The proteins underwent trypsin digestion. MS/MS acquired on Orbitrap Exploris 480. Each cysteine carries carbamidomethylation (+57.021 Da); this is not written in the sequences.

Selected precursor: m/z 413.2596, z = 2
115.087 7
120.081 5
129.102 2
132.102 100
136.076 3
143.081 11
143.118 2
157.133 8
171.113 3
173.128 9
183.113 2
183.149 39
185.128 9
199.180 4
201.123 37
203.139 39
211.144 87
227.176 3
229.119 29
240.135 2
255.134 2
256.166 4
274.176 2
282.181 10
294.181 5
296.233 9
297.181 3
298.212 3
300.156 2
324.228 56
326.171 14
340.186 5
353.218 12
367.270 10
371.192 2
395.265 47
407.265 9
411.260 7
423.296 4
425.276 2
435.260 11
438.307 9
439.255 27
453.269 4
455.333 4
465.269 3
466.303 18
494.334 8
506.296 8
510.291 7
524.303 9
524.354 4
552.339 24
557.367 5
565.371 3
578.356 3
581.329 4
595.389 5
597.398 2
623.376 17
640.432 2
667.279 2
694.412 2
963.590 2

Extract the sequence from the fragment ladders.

Given a precursor m/z of 413.2596 and a charge of 2+, the neutral mass equals 824.505 Da.

The y-ion series, read from the C-terminus, with a start of 19.018 (water plus a proton):
y1 132.102: +113.084 = L/I
y2 203.139: +71.037 = A
y3 274.176: +71.037 = A
y(n) 597.398: +323.222 = unidentified residues
Step from the final y ion to the whole peptide (MH+): 228.11 = a gap that fits D + L/I, or E + V (order open)

Stepping through the b ions from the N-terminus, beginning from a proton (1.007):
b2 229.119: +228.112 = a gap that fits D + L/I, or E + V, or M + P (order open)
b3 326.171: +97.052 = P
b4 439.255: +113.084 = L/I
b5 552.339: +113.084 = L/I
b6 623.376: +71.037 = A
b7 694.412: +71.036 = A
Interval from the last b ion to the full peptide (MH+ less H2O): 113.09 = L/I

These singly charged ions give only part of the sequence: [gap 228.112]PLLAAL. L stands for leucine or isoleucine, which have the same mass.

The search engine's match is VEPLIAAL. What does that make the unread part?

228.112: VE, 228.111 by calculation
Calculated mass 824.501 Da; observed 824.505 Da.

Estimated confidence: 99%
Fragment assignments:
mz,ion
132.102,y1
185.128,y2-H2O
201.123,a2
203.139,y2
229.119,b2
256.166,y3-H2O
274.176,y3
298.212,internal-LIA
324.228,internal-PLI
326.171,b3
340.186,internal-EPL
395.265,internal-PLIA
411.260,a4
439.255,b4
453.269,internal-EPLI
466.303,internal-PLIAA
552.339,b5
597.398,y6
623.376,b6
694.412,b7